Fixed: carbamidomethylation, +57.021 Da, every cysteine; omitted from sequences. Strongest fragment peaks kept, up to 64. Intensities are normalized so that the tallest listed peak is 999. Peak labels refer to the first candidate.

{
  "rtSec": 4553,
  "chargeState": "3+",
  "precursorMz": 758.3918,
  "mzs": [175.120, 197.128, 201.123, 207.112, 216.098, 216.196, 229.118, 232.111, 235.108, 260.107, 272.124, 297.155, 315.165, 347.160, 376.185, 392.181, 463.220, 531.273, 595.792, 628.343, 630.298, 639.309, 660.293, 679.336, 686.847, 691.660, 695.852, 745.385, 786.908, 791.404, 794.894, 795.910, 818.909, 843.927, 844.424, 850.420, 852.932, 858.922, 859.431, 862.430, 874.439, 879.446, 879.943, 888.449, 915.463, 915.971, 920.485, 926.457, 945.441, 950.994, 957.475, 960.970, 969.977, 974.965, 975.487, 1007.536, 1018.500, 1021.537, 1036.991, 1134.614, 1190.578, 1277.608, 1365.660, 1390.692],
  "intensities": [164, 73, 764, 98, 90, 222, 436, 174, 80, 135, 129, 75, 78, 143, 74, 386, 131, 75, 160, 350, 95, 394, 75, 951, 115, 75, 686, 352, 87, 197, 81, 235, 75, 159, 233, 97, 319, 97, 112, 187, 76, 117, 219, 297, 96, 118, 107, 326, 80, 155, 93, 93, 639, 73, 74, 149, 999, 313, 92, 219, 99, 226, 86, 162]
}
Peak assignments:
175.120 y1 +R
794.894 y15(2+)
858.922 y16(2+) +Q
915.463 y17(2+) +L
950.994 y18(2+) +A
1007.536 y19(2+) +I
260.107 b2 +CV
850.420 y16-17(2+)
232.111 a2
859.431 y16(2+) 13C
915.971 y17(2+) 13C
First choice: CVIALQEGDVDTLDRTAGAIR (90%)
Modified residues: only the fixed ones; Matched intensity: 10%; Bond coverage: 6 of 20; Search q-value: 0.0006; Stretches of unproven order: C1-V2, E7-I20

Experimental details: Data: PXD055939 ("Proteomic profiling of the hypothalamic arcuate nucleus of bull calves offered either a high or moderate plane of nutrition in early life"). The sample was obtained from Bos taurus. Sample conditions: material: hypothalamic arcuate nucleus. Cleaved with trypsin. Instrument = Q Exactive HF; fragmentation = HCD.